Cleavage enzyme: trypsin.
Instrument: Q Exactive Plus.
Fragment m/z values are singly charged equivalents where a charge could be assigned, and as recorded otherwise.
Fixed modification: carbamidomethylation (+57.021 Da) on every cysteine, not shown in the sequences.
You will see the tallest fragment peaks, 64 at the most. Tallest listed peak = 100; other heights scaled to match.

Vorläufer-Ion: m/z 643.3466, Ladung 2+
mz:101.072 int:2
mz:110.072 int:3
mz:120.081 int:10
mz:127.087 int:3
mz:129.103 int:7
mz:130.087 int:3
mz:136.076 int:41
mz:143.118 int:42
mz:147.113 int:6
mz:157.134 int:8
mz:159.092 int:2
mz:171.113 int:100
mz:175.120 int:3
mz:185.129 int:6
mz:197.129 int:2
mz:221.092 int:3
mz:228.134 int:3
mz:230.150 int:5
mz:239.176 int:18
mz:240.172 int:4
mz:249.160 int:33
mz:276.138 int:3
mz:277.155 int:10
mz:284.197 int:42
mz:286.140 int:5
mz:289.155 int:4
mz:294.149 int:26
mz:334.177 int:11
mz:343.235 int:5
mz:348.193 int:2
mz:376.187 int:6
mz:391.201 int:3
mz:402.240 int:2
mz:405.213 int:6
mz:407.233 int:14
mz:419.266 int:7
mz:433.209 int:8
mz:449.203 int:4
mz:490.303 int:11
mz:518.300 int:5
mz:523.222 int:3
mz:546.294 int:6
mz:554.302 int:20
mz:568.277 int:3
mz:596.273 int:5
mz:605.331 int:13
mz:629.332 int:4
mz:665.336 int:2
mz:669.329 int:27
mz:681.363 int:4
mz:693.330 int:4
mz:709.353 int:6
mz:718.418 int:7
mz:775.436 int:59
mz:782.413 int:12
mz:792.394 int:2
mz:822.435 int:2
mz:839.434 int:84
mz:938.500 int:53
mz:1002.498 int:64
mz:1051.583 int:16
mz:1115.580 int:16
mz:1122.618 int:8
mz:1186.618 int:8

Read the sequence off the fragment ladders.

The neutral mass of the precursor (m/z 643.3466, 2+) is 1284.679 Da.

y-ion series, C-terminus onward, starting at 19.018 (water plus a proton):
y1 147.113: +128.095 = K
y2 294.149: +147.036 = M(+15.99)
y3 407.233: +113.084 = L/I
y4 554.302: +147.069 = F
y5 669.329: +115.027 = D
y6 782.413: +113.084 = L/I
y7 839.434: +57.021 = G
y8 1002.498: +163.064 = Y
y9 1115.580: +113.082 = L/I
y10 1186.618: +71.038 = A
What remains between the final y ion and the whole peptide (MH+)? 99.07 = V

Here is the b series, read from the N-terminus and starting from a proton (1.007):
b2 171.113: +170.106 = perhaps A + V, or G + L/I (order unknown)
b3 284.197: +113.084 = L/I

The peptide in the match is VALYGIDFLM[Oxidation]K, at 1284.679 Da by calculation. Note that the steps do not separate L from I.

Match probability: 99%
Fragment ions: 147.113 = y1, 294.149 = y2, 407.233 = y3, 554.302 = y4, 669.329 = y5, 782.413 = y6, 839.434 = y7, 1002.498 = y8, 1115.580 = y9, 1186.618 = y10, 171.113 = b2, 284.197 = b3, 129.103 = y1-H2O, 130.087 = y1-NH3, 230.150 = y2-CH4SO, 276.138 = y2-H2O, 343.235 = y3-CH4SO, 490.303 = y4-CH4SO, 605.331 = y5-CH4SO, 718.418 = y6-CH4SO, 775.436 = y7-CH4SO, 938.500 = y8-CH4SO, 1051.583 = y9-CH4SO, 1122.618 = y10-CH4SO, 143.118 = a2, 157.134 = internal-AL-CO, 185.129 = internal-AL, 221.092 = internal-YG, 249.160 = internal-LY-CO, 277.155 = internal-LY, 286.140 = internal-GID, 334.177 = internal-LYG, 348.193 = internal-ALY, 376.187 = internal-IDF, 405.213 = internal-ALYG, 433.209 = internal-GIDF, 449.203 = internal-YGID, 523.222 = internal-DFLM[Oxidation], 120.081 = immonium F, 136.076 = immonium Y